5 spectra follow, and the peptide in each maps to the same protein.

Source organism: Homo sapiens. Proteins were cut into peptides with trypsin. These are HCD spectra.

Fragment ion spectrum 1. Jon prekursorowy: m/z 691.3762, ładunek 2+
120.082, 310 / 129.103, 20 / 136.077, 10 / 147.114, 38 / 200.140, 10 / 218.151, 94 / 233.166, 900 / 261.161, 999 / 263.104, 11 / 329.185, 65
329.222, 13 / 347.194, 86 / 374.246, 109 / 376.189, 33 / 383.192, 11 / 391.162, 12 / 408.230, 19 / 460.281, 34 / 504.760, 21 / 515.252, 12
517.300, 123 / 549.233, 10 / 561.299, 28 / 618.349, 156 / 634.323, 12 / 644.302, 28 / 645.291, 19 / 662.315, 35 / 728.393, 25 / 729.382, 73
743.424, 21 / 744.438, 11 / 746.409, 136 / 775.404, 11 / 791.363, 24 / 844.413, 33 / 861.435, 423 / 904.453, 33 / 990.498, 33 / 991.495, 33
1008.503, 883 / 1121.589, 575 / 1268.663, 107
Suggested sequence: IFIFN(deam)QTGIEAK [firm, 99%]
Labelled peaks:
* 120.08 = imm(F)
* 129.10 = y1-H2O
* 147.11 = y1
* 200.14 = y2-H2O
* 218.15 = y2
* 233.17 = a2
* 261.16 = b2
* 263.10 = int FN(deam)
* 329.19 = y3-H2O
* 347.19 = y3
* 374.25 = b3
* 376.19 = int IFN(deam)
* 391.16 = int FN(deam)Q
* 408.23 = int FIF
* 460.28 = y4
* 504.76 = y9++
* 517.30 = y5
* 561.30 = y10++
* 618.35 = y6
* 728.39 = y7-H2O
* 729.38 = y7-NH3
* 746.41 = y7
* 844.41 = y8-NH3
* 861.44 = y8
* 904.45 = b8-H2O
* 990.50 = y9-H2O
* 991.50 = y9-H2O 13C
* 1008.50 = y9
* 1121.59 = y10
* 1268.66 = y11

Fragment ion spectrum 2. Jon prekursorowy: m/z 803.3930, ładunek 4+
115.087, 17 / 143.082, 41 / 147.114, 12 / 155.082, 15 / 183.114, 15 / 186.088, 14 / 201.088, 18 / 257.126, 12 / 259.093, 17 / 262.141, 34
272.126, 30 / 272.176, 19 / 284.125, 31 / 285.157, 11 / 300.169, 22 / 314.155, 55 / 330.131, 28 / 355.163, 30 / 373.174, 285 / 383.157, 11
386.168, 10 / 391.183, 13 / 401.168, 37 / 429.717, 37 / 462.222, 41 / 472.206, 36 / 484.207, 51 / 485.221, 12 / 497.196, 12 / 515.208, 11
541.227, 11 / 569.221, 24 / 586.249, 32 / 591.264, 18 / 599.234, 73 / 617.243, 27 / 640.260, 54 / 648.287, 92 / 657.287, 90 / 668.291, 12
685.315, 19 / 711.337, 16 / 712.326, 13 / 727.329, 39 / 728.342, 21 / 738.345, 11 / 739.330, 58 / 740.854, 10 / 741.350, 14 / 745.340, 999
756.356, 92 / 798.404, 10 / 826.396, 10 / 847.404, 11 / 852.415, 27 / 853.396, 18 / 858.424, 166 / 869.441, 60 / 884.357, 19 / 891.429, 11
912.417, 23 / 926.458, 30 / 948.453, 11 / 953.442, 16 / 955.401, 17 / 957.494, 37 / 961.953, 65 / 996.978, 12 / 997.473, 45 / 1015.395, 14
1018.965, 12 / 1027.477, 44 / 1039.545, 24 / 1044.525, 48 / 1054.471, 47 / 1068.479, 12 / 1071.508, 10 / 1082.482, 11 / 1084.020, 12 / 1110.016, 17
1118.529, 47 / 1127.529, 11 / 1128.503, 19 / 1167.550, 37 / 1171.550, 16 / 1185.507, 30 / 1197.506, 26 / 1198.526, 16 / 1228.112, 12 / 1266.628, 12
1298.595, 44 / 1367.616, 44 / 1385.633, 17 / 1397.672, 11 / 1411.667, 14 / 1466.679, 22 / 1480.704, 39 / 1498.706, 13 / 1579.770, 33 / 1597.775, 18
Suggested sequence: AAEEANAVLGLDTQGDHMVMLSVIPGEAEDK [firm, 99%]
Labelled peaks:
* 115.09 = a2
* 143.08 = b2
* 147.11 = y1
* 155.08 = int PG
* 186.09 = int AN
* 201.09 = int AE
* 257.13 = int ANA
* 259.09 = int EE
* 262.14 = y2
* 272.13 = b3
* 284.13 = int PGE
* 285.16 = int NAV
* 330.13 = int AEE
* 355.16 = int PGEA
* 373.17 = y7++
* 383.16 = b4-H2O
* 386.17 = int EANA
* 391.18 = y3
* 401.17 = b4
* 429.72 = y8++
* 462.22 = y4
* 472.21 = b5
* 484.21 = int PGEAE
* 569.22 = b6-NH3
* 586.25 = b6
* 591.26 = y5
* 599.23 = int PGEAED
* 640.26 = b7-NH3
* 648.29 = y6
* 657.29 = b7
* 727.33 = y7-H2O
* 738.35 = b8-H2O
* 739.33 = b8-NH3
* 745.34 = y7
* 756.36 = b8
* 852.42 = b9-NH3
* 858.42 = y8
* 869.44 = b9
* 912.42 = b18++
* 926.46 = b10
* 953.44 = b19-NH3++
* 957.49 = y9
* 961.95 = b19++
* 1018.97 = b20-NH3++
* 1027.48 = b20++
* 1039.55 = b11
* 1044.53 = y10
* 1084.02 = b21++
* 1118.53 = b22-H2O++
* 1127.53 = b22++
* 1171.55 = y22++
* 1228.11 = y23++

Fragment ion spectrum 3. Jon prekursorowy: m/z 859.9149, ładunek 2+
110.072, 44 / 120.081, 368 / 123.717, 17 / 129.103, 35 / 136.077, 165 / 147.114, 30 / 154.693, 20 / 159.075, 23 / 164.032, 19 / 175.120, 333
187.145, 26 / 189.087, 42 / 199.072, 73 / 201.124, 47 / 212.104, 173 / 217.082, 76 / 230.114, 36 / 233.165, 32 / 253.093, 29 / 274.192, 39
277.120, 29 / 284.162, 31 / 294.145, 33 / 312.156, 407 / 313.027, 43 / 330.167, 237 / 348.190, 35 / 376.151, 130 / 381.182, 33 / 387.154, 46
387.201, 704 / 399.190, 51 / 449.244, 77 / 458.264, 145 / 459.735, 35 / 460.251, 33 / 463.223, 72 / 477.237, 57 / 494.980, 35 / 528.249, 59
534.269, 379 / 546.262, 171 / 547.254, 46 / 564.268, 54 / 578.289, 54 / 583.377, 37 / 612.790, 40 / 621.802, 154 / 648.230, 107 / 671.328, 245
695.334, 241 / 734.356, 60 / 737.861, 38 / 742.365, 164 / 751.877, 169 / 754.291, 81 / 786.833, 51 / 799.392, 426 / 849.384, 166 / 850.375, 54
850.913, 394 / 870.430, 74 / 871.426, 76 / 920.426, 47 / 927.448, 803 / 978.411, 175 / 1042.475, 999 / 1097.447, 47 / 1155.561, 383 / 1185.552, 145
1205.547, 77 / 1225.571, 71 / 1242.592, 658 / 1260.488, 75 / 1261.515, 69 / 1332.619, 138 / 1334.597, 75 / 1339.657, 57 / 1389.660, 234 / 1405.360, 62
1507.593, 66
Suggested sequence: ESLFSLDGAGAHFPDR [firm, 99%]
Labelled peaks:
* 110.07 = imm(H)
* 120.08 = imm(F)
* 175.12 = y1
* 189.09 = a2
* 199.07 = b2-H2O
* 201.12 = int SL
* 217.08 = b2
* 312.16 = b3-H2O
* 330.17 = b3
* 387.20 = y3
* 449.24 = a4
* 463.22 = int FSLD
* 477.24 = b4
* 534.27 = y4
* 546.26 = b5-H2O
* 564.27 = b5
* 578.29 = y11++
* 612.79 = y12-H2O++
* 621.80 = y12++
* 671.33 = y5
* 695.33 = y13++
* 742.37 = y6
* 751.88 = y14++
* 799.39 = y7
* 850.91 = precursor-H2O++
* 870.43 = y8
* 871.43 = y8 13C
* 927.45 = y9
* 1042.48 = y10
* 1155.56 = y11
* 1185.55 = b12
* 1225.57 = y12-NH3
* 1242.59 = y12
* 1332.62 = b13
* 1389.66 = y13

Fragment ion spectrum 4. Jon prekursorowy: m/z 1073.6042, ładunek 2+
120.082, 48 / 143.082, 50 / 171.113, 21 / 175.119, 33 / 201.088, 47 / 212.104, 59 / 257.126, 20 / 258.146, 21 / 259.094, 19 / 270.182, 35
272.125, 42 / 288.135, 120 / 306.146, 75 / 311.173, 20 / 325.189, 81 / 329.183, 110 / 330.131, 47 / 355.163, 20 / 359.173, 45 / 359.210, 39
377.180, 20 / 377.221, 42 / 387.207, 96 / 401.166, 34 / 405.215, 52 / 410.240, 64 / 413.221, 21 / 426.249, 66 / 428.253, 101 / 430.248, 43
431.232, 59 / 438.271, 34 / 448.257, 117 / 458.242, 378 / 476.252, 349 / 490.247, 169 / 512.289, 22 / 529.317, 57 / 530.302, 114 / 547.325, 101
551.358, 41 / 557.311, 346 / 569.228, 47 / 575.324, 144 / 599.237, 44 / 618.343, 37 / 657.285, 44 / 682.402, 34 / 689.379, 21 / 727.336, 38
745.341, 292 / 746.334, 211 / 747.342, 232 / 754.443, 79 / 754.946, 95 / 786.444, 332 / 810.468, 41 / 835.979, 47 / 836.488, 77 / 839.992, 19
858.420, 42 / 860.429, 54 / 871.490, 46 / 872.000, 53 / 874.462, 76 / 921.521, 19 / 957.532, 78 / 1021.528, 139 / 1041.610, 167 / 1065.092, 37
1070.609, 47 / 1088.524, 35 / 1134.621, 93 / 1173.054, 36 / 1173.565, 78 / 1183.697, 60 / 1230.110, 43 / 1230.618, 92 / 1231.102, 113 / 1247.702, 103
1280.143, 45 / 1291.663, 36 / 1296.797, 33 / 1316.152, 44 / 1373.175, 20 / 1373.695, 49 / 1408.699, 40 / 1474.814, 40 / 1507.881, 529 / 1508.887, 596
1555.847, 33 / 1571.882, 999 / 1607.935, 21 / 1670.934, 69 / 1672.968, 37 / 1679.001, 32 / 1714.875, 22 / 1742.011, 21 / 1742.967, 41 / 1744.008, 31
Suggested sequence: FGTVAVPNILLFQGAKPM(ox)AR [firm, 99%]
Labelled peaks:
* 120.08 = imm(F)
* 171.11 = int VA
* 175.12 = y1
* 212.10 = int PN
* 257.13 = int QGA
* 258.15 = int GTV
* 270.18 = int VAV
* 288.14 = b3-H2O
* 306.15 = b3
* 311.17 = int VPN
* 325.19 = int PNI
* 329.18 = int GTVA
* 377.22 = a4
* 387.21 = b4-H2O
* 405.22 = b4
* 426.25 = y4-CH4SO
* 438.27 = int PNIL
* 448.26 = a5
* 458.24 = b5-H2O
* 476.25 = b5
* 490.25 = y4
* 547.33 = a6
* 551.36 = int PNILL
* 557.31 = b6-H2O
* 575.32 = b6
* 618.34 = y5
* 682.40 = y7-CH4SO
* 689.38 = y6
* 754.44 = y14-CH4SO++
* 754.95 = y14-CH4SO++ 13C
* 786.44 = y14++
* 810.47 = y8-CH4SO
* 835.98 = y15++
* 836.49 = y15++ 13C
* 871.49 = y16++
* 874.46 = y8
* 957.53 = y9-CH4SO
* 1021.53 = y9
* 1065.09 = precursor-NH3++
* 1134.62 = y10
* 1183.70 = y11-CH4SO
* 1247.70 = y11
* 1474.81 = y13
* 1507.88 = y14-CH4SO
* 1508.89 = y14-CH4SO 13C
* 1571.88 = y14
* 1670.93 = y15

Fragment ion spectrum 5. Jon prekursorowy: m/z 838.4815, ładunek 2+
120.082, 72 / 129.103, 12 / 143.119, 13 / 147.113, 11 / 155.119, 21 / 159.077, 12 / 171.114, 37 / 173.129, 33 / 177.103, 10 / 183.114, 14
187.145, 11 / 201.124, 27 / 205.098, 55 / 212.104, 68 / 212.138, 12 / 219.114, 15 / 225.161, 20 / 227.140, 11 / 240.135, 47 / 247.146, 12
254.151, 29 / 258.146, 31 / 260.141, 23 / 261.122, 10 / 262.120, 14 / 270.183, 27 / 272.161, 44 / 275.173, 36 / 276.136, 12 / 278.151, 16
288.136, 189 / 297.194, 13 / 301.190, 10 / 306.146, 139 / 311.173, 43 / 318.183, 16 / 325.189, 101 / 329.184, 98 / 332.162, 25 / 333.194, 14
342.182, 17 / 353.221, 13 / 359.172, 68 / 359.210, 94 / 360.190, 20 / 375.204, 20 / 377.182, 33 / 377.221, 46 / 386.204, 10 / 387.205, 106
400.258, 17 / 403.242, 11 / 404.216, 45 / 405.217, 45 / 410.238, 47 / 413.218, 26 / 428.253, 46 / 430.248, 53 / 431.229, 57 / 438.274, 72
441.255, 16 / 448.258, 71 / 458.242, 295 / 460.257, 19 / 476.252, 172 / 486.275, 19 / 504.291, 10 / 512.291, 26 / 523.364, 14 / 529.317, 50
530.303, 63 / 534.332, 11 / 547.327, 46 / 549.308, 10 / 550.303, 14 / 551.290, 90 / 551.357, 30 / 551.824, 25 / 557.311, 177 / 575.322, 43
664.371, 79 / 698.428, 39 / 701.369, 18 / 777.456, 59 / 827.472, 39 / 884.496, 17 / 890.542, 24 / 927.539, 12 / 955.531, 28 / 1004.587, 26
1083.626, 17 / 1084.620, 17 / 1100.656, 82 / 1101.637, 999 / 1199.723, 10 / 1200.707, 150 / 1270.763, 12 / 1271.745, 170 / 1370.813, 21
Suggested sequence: FGTVAVPNILLFQ(deam)GAK [firm, 99%]
Labelled peaks:
* 120.08 = imm(F)
* 129.10 = y1-H2O
* 143.12 = int VA-CO
* 147.11 = y1
* 159.08 = int GT
* 171.11 = int VA
* 177.10 = a2
* 201.12 = y2-NH3
* 205.10 = b2
* 212.10 = int PN
* 254.15 = int TVA-H2O
* 258.15 = y3-NH3
* 270.18 = int VAV
* 272.16 = int TVA
* 275.17 = y3
* 278.15 = a3
* 288.14 = b3-H2O
* 306.15 = b3
* 311.17 = int VPN
* 325.19 = int PNI
* 329.18 = int GTVA
* 377.22 = a4
* 386.20 = y4-H2O
* 387.21 = b4-H2O
* 404.22 = y4
* 405.22 = b4
* 438.27 = int PNIL
* 448.26 = a5
* 458.24 = b5-H2O
* 476.25 = b5
* 547.33 = a6
* 551.29 = y5
* 551.36 = int PNILL
* 557.31 = b6-H2O
* 575.32 = b6
* 664.37 = y6
* 698.43 = int PNILLF
* 777.46 = y7
* 890.54 = y8
* 1004.59 = y9
* 1084.62 = y10-NH3
* 1101.64 = y10
* 1200.71 = y11
* 1271.75 = y12
* 1370.81 = y13

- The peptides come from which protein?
  Thioredoxin domain-containing protein 15 (TXNDC15, Q96J42).

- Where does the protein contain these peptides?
  AAEEANAVLGLDTQGDHMVMLSVIPGEAEDK (74-104), ESLFSLDGAGAHFPDR (128-143), FGTVAVPNILLFQGAK (257-272), FGTVAVPNILLFQGAKPMAR (257-276), IFIFNQTGIEAK (289-300).

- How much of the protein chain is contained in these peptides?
  79/360 residues (22%).